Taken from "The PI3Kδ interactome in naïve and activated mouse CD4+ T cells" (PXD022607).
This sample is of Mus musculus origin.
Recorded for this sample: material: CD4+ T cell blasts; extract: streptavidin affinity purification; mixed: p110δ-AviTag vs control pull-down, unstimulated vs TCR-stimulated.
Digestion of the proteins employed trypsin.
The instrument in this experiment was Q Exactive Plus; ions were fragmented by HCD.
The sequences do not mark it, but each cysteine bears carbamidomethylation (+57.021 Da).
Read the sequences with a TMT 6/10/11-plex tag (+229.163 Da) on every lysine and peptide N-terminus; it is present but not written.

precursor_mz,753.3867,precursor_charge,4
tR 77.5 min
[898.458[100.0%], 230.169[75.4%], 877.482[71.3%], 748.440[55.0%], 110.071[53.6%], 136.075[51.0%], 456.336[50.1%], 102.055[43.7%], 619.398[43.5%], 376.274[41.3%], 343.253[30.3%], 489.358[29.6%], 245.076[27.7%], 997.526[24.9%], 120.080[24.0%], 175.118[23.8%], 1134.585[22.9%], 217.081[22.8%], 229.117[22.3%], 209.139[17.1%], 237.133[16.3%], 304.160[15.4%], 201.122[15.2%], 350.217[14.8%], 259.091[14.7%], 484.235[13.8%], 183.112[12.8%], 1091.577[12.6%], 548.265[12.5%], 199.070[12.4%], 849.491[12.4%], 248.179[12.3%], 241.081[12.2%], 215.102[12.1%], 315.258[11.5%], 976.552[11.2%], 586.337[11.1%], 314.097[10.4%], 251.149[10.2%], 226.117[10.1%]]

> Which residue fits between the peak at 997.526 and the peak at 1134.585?
Delta = 137.059; match: histidine (H) (residue mass 137.059).

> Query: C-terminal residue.
The residue is arginine (R).

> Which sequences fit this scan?
ILYEEVDESEVEVIHVPSPALEER (99%)

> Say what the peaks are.
y1 = 175.118; y2 = 304.160; y8 = 898.458; y9 = 997.526; y10 = 1134.585; b1 = 343.253; b2 = 456.336; b3 = 619.398; b4 = 748.440; b5 = 877.482; b6 = 976.552; b7 = 1091.577; a1 = 315.258; a5 = 849.491; int(ES-H2O) = 199.070; int(EV-CO) = 201.122; int(HV-CO) = 209.139; int(VD) = 215.102; int(ES) = 217.081; int(EV) = 229.117; int(HV) = 237.133; int(EE-H2O) = 241.081; int(DE) = 245.076; int(IH) = 251.149; int(EE) = 259.091; int(VIH) = 350.217; immonium E = 102.055; immonium H = 110.071; immonium Y = 136.075; whole tag = 230.169

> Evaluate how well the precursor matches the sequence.
Theoretical m/z = 753.3919, thus error = -6.9 ppm.